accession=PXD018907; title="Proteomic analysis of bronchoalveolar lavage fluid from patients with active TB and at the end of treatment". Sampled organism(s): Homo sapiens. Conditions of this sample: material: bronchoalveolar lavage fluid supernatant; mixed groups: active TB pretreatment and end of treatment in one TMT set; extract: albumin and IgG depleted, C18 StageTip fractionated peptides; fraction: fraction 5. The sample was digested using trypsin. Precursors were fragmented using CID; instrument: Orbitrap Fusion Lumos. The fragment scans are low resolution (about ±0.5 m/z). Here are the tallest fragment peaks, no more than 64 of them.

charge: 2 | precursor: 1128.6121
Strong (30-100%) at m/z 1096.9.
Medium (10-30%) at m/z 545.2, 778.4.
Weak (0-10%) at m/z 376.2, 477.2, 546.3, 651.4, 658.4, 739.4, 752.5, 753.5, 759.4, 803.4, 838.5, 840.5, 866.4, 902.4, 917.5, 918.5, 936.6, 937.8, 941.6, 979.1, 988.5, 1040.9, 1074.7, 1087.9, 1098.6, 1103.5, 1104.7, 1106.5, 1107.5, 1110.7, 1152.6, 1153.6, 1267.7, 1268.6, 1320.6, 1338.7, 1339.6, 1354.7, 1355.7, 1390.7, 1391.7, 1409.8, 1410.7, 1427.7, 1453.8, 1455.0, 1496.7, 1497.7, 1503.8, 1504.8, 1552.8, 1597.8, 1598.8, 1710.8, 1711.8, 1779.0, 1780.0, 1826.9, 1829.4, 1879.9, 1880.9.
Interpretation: [TMT6plex]-M[Oxidation]TPEVVGEQVTSYLTK[TMT6plex], probable, 90%
Mods: a TMT 6/10/11-plex tag on the N-terminus, oxidation on M1 and a TMT 6/10/11-plex tag on K16; Calculated monoisotopic mass: 2255.2125 Da; Precursor error: -1.3 ppm; Bond coverage: 7 of 15; From protein: Cytosolic non-specific dipeptidase (CNDP2, Q96KP4); Protein positions: 348-363; Species: Homo sapiens; Specificity: one end was not made by the enzyme; Residues the ladder does not order: M1-T2, P3-E4, G7-T11, Y13-T15
Fragment matches: 376.2 = y1; 753.5 = y4; 803.4 = b5; 840.5 = y5; 902.4 = b6; 1354.7 = y10; 1355.7 = y10 M+1; 1453.8 = y11; 1455.0 = y11 M+1; 1503.8 = b12; 1552.8 = y12; 1779.0 = y14